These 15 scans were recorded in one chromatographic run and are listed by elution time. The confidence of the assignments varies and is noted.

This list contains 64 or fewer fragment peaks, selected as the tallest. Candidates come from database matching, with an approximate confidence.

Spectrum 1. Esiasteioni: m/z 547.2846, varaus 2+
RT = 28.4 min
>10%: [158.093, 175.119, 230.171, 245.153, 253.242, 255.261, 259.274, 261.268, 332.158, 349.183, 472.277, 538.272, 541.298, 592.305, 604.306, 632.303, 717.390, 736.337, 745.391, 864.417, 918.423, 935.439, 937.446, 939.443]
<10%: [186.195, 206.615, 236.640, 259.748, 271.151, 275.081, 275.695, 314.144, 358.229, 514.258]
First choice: (+229.16)-QNC(+57.02)LSSR
Chance of being right: 95%
Lower-ranked matches: -
Share of listed intensity explained: 26%
Precursor neutral mass: 1092.555 Da
Order not fixed by the main ion series: none
Labelled peaks: 158.093: y1-17, 175.119: y1, 230.171: whole tag, 332.158: y3-17, 349.183: y3, 358.229: b1, 472.277: b2, 604.306: a3, 632.303: b3, 717.390: a4, 736.337: y6, 745.391: b4

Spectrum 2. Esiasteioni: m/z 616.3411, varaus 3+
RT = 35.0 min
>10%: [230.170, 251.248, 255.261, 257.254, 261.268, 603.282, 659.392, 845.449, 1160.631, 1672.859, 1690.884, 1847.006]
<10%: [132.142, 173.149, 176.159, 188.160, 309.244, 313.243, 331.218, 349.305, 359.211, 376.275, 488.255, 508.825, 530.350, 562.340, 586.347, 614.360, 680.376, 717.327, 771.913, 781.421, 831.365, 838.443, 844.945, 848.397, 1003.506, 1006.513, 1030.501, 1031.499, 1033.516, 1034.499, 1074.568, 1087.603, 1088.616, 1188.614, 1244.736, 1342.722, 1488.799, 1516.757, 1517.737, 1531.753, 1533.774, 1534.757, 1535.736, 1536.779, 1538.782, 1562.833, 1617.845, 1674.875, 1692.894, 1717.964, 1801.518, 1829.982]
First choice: (+229.16)-EEDNNK(+229.16)PGK(+229.16)E
Chance of being right: 90%
Lower-ranked matches: -
Share of listed intensity explained: 35%
Precursor neutral mass: 1846.001 Da
Order not fixed by the main ion series: G8-E10
Labelled peaks: 230.170: whole tag, 331.218: a1, 359.211: b1, 488.255: b2, 508.825: y5(2+), 562.340: y3, 603.282: b3, 614.360: y7-17(2+), 659.392: y4, 680.376: y8(2+), 717.327: b4, 831.365: b5, 1160.631: a6, 1188.614: b6, 1244.736: y7, 1488.799: y9, 1847.006: p

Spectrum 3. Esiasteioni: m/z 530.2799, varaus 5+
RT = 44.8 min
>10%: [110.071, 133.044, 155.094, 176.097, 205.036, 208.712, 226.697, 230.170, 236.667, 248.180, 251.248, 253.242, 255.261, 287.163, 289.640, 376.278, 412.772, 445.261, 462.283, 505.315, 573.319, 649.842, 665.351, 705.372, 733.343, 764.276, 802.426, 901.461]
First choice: (+229.16)-ASGQC(+57.02)VC(+57.02)K(+229.16)PGATGLHC(+57.02)EK(+229.16)
Chance of being right: 90%
Lower-ranked matches: -
Share of listed intensity explained: 48%
Precursor neutral mass: 2646.363 Da
Order not fixed by the main ion series: A1-G3, V6-K8, P9-H15
Labelled peaks: 110.071: Imm-H, 133.044: Imm-C(cam), 230.170: whole tag, 376.278: y1, 445.261: b3, 505.315: y2, 573.319: b4, 649.842: y10(2+), 665.351: y3, 733.343: b5

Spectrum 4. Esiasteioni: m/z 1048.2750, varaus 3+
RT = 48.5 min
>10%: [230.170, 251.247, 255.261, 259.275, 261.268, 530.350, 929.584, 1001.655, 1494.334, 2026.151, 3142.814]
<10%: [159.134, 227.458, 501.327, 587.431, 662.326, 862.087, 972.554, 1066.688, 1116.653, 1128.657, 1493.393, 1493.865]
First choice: (+229.16)-K(+229.16)LNDAQAPK(+229.16)EEDN(+0.98)NK(+229.16)PGK(+229.16)
Chance of being right: 70%
Lower-ranked matches: -
Precursor neutral mass: 3141.803 Da
Labelled peaks: 230.170: whole tag, 501.327: y5(2+), 530.350: y3, 587.431: b1, 929.584: b4, 972.554: y11(2+), 1001.655: y5, 1128.657: b6, 3142.814: p

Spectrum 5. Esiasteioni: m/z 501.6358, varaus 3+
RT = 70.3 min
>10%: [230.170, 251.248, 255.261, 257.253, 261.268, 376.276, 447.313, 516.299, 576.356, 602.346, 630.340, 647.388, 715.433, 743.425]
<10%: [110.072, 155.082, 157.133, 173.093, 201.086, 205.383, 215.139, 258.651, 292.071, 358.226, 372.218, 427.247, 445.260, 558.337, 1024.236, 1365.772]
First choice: (+229.16)-QSANLLAEAK(+229.16)
Chance of being right: 99%
Lower-ranked matches: -
Share of listed intensity explained: 75%
Precursor neutral mass: 1501.886 Da
Order not fixed by the main ion series: none
Labelled peaks: 173.093: int AE-28, 201.086: int AE, 230.170: whole tag, 358.226: b1, 376.276: y1, 427.247: b2-18, 445.260: b2, 447.313: y2, 516.299: b3, 558.337: y3-18, 576.356: y3, 602.346: a4, 630.340: b4, 647.388: y4, 715.433: a5, 743.425: b5

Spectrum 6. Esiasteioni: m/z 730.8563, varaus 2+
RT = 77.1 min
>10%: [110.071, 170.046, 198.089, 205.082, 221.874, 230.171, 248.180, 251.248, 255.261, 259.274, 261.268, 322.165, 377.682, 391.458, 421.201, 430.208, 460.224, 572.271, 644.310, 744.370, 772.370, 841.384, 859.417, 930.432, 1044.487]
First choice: (+229.16)-DDPSQSANVLGE
Chance of being right: 99%
Lower-ranked matches: -
Share of listed intensity explained: 45%
Precursor neutral mass: 1459.698 Da
Order not fixed by the main ion series: D1-D2, P3-S4, S6-A7, V9-L10, G11-E12
Labelled peaks: 205.082: y2, 230.171: whole tag, 460.224: b2, 644.310: b4, 744.370: a5, 772.370: b5, 841.384: b6-18, 930.432: b7, 1044.487: b8

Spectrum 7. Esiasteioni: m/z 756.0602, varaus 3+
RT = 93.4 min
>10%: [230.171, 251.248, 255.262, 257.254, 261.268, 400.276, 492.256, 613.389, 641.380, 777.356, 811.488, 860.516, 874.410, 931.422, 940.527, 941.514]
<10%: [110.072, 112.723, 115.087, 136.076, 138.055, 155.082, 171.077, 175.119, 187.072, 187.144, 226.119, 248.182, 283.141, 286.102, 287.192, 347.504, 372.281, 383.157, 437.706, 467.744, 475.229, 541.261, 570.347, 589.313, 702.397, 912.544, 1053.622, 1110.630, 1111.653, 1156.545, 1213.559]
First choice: (+229.16)-GLP(+15.99)GALGEIGPQGPP(+15.99)GDP(+15.99)GFR
Chance of being right: 75%
Lower-ranked matches: -
Precursor neutral mass: 2265.159 Da
Labelled peaks: 155.082: int GP, 171.077: int P(+15.99)G, 175.119: y1, 187.072: int GE, 226.119: int PQ, 230.171: whole tag, 283.141: int GPQ, 286.102: int P(+15.99)GD, 287.192: b1, 372.281: a2, 383.157: int PP(+15.99)GD, 400.276: b2, 437.706: y8(2+), 475.229: y4-17, 492.256: y4, 541.261: int P(+15.99)GALGE, 570.347: b4, 613.389: a5, 641.380: b5, 777.356: y7, 811.488: b7, 874.410: y8, 931.422: y9, 940.527: b8, 1053.622: b9, 1110.630: b10, 1156.545: y11, 1213.559: y12

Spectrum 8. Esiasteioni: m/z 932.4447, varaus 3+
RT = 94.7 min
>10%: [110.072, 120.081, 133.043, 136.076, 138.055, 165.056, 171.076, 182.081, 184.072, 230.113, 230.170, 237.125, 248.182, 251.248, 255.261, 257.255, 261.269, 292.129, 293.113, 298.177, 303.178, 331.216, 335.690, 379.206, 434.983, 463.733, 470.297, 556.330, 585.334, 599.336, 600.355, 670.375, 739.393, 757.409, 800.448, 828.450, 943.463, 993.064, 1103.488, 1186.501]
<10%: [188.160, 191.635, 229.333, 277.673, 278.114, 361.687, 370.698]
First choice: (+229.16)-TPQNSADC(+57.02)TYNLSSTLTLTSTQY
Chance of being right: 90%
Lower-ranked matches: -
Share of listed intensity explained: 52%
Precursor neutral mass: 2794.312 Da
Order not fixed by the main ion series: P2-Q3, T9-Q22
Labelled peaks: 133.043: Imm-C(cam), 136.076: Imm-Y, 182.081: y1, 230.113: int TQ, 230.170: whole tag, 278.114: int YN, 292.129: y2-18, 293.113: y2-17, 331.216: b1, 556.330: b3, 670.375: b4, 739.393: b5-18, 757.409: b5, 800.448: a6, 828.450: b6, 943.463: b7, 1103.488: b8

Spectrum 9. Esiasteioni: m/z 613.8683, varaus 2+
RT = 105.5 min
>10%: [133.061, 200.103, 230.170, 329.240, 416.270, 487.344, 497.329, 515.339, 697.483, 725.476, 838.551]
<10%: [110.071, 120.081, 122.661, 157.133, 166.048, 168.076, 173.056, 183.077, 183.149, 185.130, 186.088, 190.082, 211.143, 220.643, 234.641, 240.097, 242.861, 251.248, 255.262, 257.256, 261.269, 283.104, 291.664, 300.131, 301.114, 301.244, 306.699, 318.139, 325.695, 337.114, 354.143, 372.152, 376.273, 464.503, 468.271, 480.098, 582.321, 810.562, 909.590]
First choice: (+229.16)-VSVPLIAQGN
Chance of being right: 99%
Lower-ranked matches: -
Share of listed intensity explained: 76%
Precursor neutral mass: 1225.722 Da
Order not fixed by the main ion series: P4-L5
Labelled peaks: 133.061: y1, 157.133: int IA-28, 173.056: y2-17, 183.149: int PL-28, 185.130: int IA, 186.088: int QG, 190.082: y2, 200.103: int AQ, 211.143: int PL, 230.170: whole tag, 300.131: y3-18, 301.114: y3-17, 301.244: a1, 318.139: y3, 329.240: b1, 372.152: y4-17, 416.270: b2, 487.344: a3, 497.329: b3-18, 515.339: b3, 697.483: a5, 725.476: b5, 810.562: a6, 838.551: b6, 909.590: b7

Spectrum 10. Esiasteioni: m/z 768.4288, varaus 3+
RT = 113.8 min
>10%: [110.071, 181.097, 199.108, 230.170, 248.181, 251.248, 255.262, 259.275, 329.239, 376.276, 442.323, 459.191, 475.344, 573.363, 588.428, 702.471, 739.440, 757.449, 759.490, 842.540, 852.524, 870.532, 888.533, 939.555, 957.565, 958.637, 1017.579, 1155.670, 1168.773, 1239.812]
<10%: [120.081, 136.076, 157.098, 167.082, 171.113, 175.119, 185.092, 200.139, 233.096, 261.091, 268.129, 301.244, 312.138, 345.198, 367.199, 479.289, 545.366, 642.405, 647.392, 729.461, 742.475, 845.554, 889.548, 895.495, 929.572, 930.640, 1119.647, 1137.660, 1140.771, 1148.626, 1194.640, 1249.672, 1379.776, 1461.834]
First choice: (+229.16)-VLMPSLSPTMEQ(+0.98)GNIVK(+229.16)
Chance of being right: 99%
Lower-ranked matches: -
Share of listed intensity explained: 72%
Precursor neutral mass: 2302.265 Da
Order not fixed by the main ion series: P4-S5
Labelled peaks: 157.098: int PS-28, 167.082: int PS-18, 171.113: int PT-28, 181.097: int PT-18, 185.092: int PS, 199.108: int PT, 230.170: whole tag, 233.096: int TM, 261.091: int ME, 301.244: a1, 329.239: b1, 376.276: y1, 442.323: b2, 459.191: int PTME, 475.344: y2, 545.366: a3, 573.363: b3, 588.428: y3, 702.471: y4, 739.440: b5-18, 757.449: b5, 759.490: y5, 842.540: a6, 852.524: b6-18, 870.532: b6, 888.533: y6, 929.572: a7, 939.555: b7-18, 957.565: b7, 1017.579: y7, 1137.660: b9-18, 1148.626: y8, 1155.670: b9, 1249.672: y9

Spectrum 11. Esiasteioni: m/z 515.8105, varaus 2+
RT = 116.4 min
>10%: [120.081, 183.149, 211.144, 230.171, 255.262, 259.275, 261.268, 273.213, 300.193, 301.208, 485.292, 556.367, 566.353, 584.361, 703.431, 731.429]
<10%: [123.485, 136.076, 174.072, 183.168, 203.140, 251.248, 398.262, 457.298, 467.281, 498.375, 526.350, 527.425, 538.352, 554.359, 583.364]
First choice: (+229.16)-APSVFPLA
Chance of being right: 99%
Lower-ranked matches: -
Share of listed intensity explained: 85%
Precursor neutral mass: 1029.606 Da
Order not fixed by the main ion series: L7-A8
Labelled peaks: 120.081: Imm-F, 183.149: int PL-28, 203.140: y2, 211.144: int PL, 230.171: whole tag, 273.213: a1, 300.193: y3, 301.208: b1, 398.262: b2, 457.298: a3, 467.281: b3-18, 485.292: b3, 556.367: a4, 566.353: b4-18, 584.361: b4, 703.431: a5, 731.429: b5

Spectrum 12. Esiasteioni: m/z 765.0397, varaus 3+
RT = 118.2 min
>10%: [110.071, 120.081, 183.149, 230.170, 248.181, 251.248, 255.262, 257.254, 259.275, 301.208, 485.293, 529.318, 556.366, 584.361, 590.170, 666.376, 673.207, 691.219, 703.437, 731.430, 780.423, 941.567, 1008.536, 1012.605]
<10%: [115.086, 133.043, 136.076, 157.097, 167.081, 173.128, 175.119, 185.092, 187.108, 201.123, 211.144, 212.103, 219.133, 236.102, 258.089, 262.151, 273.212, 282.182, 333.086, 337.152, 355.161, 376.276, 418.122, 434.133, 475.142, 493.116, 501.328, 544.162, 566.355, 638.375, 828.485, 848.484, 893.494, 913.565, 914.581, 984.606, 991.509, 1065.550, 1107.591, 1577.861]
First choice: (+229.16)-APSVFPLAPC(+57.02)C(+57.02)GDTPSSTVT
Chance of being right: 90%
Lower-ranked matches: -
Share of listed intensity explained: 50%
Precursor neutral mass: 2292.097 Da
Order not fixed by the main ion series: P2-S3, P9-T18, V19-T20
Labelled peaks: 120.081: Imm-F, 133.043: Imm-C(cam), 201.123: y2-18, 219.133: y2, 230.170: whole tag, 273.212: a1, 282.182: int PLA, 301.208: b1, 333.086: int C(+57.02)GD, 418.122: int PC(+57.02)C(+57.02), 434.133: int C(+57.02)GDT, 475.142: int PC(+57.02)C(+57.02)G, 485.293: b3, 493.116: int C(+57.02)C(+57.02)GD, 556.366: a4, 566.355: b4-18, 584.361: b4, 590.170: int PC(+57.02)C(+57.02)GD, 691.219: int PC(+57.02)C(+57.02)GDT, 703.437: a5, 731.430: b5, 828.485: b6, 941.567: b7, 984.606: a8, 1012.605: b8

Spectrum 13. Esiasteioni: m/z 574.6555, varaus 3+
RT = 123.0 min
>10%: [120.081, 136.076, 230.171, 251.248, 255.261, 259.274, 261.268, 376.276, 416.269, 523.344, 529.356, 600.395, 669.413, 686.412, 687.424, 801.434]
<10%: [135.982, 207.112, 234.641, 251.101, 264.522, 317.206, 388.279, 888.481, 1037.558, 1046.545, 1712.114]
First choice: (+229.16)-SVLASFSN(+0.98)YFK(+229.16)
Chance of being right: 90%
Lower-ranked matches: -
Share of listed intensity explained: 77%
Precursor neutral mass: 1720.945 Da
Order not fixed by the main ion series: none
Labelled peaks: 120.081: Imm-F, 136.076: Imm-Y, 230.171: whole tag, 317.206: b1, 376.276: y1, 388.279: a2, 416.269: b2, 523.344: y2, 529.356: b3, 600.395: b4, 669.413: b5-18, 686.412: y3, 687.424: b5, 801.434: y4, 888.481: y5

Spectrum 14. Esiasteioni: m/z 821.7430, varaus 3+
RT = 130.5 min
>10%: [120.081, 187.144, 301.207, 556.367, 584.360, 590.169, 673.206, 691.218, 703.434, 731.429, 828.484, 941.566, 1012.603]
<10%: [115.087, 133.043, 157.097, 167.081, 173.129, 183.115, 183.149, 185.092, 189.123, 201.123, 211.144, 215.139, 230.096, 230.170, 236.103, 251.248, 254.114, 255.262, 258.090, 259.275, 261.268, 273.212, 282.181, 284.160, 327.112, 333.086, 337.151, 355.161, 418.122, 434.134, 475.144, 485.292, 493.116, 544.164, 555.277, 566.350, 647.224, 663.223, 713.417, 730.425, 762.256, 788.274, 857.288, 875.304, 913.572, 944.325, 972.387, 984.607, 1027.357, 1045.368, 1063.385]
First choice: (+229.16)-APSVFPLAPC(+57.02)C(+57.02)GDTPSSTVTLG
Chance of being right: 90%
Lower-ranked matches: -
Share of listed intensity explained: 84%
Precursor neutral mass: 2462.207 Da
Order not fixed by the main ion series: P2-S3, P9-T20, L21-G22
Labelled peaks: 120.081: Imm-F, 133.043: Imm-C(cam), 157.097: int PS-28, 167.081: int PS-18, 173.129: int TV-28, 183.149: int PL-28, 185.092: int PS, 187.144: int TL-28, 189.123: y2, 201.123: int TV, 211.144: int PL, 215.139: int TL, 230.096: int PC(+57.02)-28, 230.170: whole tag, 258.090: int PC(+57.02), 273.212: a1, 282.181: int PLA, 284.160: int PSV, 301.207: b1, 333.086: int C(+57.02)GD, 418.122: int PC(+57.02)C(+57.02), 434.134: int C(+57.02)GDT, 475.144: int PC(+57.02)C(+57.02)G, 485.292: b3, 493.116: int C(+57.02)C(+57.02)GD, 556.367: a4, 566.350: b4-18, 584.360: b4, 590.169: int PC(+57.02)C(+57.02)GD, 691.218: int PC(+57.02)C(+57.02)GDT, 703.434: a5, 713.417: b5-18, 731.429: b5, 828.484: b6, 913.572: a7, 941.566: b7, 984.607: a8, 1012.603: b8

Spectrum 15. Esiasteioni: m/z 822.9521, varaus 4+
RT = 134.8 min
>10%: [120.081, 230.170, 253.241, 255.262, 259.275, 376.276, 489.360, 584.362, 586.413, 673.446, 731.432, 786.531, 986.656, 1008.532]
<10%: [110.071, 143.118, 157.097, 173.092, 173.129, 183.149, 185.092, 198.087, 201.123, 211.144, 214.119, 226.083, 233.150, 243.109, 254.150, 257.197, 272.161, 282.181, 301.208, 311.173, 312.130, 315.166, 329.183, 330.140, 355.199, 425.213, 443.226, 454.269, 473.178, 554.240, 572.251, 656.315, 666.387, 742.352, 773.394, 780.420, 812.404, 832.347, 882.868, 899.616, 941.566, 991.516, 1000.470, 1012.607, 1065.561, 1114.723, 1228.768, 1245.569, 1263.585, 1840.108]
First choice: GSMGTGVGLGGFGGAGVGGITAVTVNQSLLSPLK(+229.16)
Chance of being right: 90%
Lower-ranked matches: -
Share of listed intensity explained: 65%
Precursor neutral mass: 3287.779 Da
Order not fixed by the main ion series: G1-G16, V17-Q27
Labelled peaks: 120.081: Imm-F, 157.097: int GV, 173.092: int TA, 173.129: int VT-28, 183.149: int PL-28, 185.092: int SP, 201.123: int VT, 211.144: int PL, 214.119: int VN, 230.170: whole tag, 243.109: int NQ, 254.150: int GIT-18, 272.161: int GIT, 311.173: int QSL-18, 312.130: int NQS-18, 315.166: int TVN, 329.183: int QSL, 330.140: int NQS, 376.276: y1, 443.226: int TVNQ, 473.178: b6-18, 489.360: y2, 572.251: b7-18, 586.413: y3, 673.446: y4, 742.352: b9-18, 786.531: y5, 899.616: y6, 986.656: y7, 1245.569: b16-18, 1263.585: b16

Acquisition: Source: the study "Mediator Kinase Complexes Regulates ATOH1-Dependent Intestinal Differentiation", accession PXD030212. Taxon: Mus musculus. The study asks how the Mediator kinases CDK8 and CDK19 control intestinal secretory cell differentiation. Mouse small intestinal organoids lacking both kinases were compared with wild-type organoids by phospho-proteomics, and Mediator and SWI/SNF interactors were identified by immunoprecipitation (MED1, MED12, ARID1A, IgG controls). The one deposited run is a TMT-multiplexed mix of conditions. Recorded for this sample: material: small intestinal organoids. Peptides were produced with trypsin as the protease. The mass spectrometer was Orbitrap Exploris 480.